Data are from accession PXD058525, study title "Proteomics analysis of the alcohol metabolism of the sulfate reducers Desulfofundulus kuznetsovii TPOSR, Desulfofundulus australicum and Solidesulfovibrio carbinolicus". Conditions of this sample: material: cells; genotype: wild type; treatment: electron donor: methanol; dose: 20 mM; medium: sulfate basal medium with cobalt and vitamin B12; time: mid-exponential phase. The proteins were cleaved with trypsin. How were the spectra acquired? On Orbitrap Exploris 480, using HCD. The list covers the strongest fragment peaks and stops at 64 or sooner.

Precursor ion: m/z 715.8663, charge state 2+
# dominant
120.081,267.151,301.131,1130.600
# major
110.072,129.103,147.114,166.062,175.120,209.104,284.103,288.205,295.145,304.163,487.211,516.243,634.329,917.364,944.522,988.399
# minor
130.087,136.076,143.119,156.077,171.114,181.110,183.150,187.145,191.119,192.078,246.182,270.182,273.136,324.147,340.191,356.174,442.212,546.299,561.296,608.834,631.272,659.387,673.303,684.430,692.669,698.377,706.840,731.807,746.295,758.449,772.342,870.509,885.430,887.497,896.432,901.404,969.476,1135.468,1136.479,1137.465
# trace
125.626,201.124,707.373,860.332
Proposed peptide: YHWGEVLGNISR (0.99)
PTMs: none
Theoretical neutral mass: 1429.7102 Da
Matched intensity: 35%
Backbone bonds with an ion: 8 of 11
Protein match: Cobyrinic acid a,c-diamide synthase (C3Y92_04990, A0A4P6HHN0)
Measured neutral mass: 1429.718 Da
Stretches of unproven order: G8-S11
Fragment annotation:
y10	1130.600
b2	301.131
y9	944.522
y11(2+)	634.329
y1	175.120
b3	487.211
imm H	110.072
a2	273.136
imm Y	136.076
y5	546.299
b7	885.430
y6	659.387
y7	758.449
b6	772.342
int VLG	270.182
y8	887.497
Likely co-fragmented peptide: FFFAGNDDPDER (2+, m/z 715.31): b2 295.145, y2 304.163, b3 442.212, y4 516.243, y5 631.272, y6 746.295, y8 917.364, y9 988.399, y10 1135.468